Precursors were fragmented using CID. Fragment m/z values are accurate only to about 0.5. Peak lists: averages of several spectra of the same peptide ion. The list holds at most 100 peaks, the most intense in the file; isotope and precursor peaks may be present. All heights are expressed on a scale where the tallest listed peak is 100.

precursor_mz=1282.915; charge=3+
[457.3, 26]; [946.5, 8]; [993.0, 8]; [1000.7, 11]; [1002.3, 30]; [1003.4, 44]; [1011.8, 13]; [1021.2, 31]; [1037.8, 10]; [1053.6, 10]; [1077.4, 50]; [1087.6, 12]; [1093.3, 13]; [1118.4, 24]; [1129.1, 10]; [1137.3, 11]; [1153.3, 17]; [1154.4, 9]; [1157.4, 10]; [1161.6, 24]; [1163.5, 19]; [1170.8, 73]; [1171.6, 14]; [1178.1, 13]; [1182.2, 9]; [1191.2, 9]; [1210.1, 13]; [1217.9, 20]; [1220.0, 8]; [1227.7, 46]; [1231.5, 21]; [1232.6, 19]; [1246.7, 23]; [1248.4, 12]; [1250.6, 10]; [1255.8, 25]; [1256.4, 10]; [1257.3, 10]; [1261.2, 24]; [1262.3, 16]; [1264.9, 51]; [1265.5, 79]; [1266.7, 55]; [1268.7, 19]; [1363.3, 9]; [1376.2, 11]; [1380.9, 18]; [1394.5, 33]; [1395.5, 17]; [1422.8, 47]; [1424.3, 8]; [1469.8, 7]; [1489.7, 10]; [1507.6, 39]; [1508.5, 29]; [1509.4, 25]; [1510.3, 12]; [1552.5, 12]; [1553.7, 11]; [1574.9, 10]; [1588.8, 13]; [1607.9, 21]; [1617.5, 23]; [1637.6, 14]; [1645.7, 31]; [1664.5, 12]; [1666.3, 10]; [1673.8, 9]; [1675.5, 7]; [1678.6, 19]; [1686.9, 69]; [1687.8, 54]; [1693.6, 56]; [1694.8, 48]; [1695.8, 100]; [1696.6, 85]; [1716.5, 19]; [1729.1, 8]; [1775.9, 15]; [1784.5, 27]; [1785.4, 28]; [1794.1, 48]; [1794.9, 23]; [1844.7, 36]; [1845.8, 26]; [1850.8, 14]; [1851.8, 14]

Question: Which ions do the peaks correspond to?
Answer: y4 = 457.3; y9 = 946.5; y10 = 1003.4; y11 = 1118.4; y12 = 1265.5; y13 = 1394.5; y14 = 1507.6; y15 = 1693.6; b10 = 1231.5; b15 = 1844.7; b17^2 = 1021.2; b18^2 = 1077.4; b19^2 = 1170.8; b23^2 = 1422.8; b28^2 = 1645.7; b29^2 = 1695.8; b31^2 = 1794.1; y15-H2O = 1675.5; b19-H2O^2 = 1161.6; b29-H2O^2 = 1686.9; b32^2 or y32^2 = 1850.8; b10+i = 1232.6; y12+i = 1266.7; y13+i = 1395.5; b15+i = 1845.8

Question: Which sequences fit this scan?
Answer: FQELSWDHTSPEEEEPVLWLEFDGDSEGTPVNK (99%)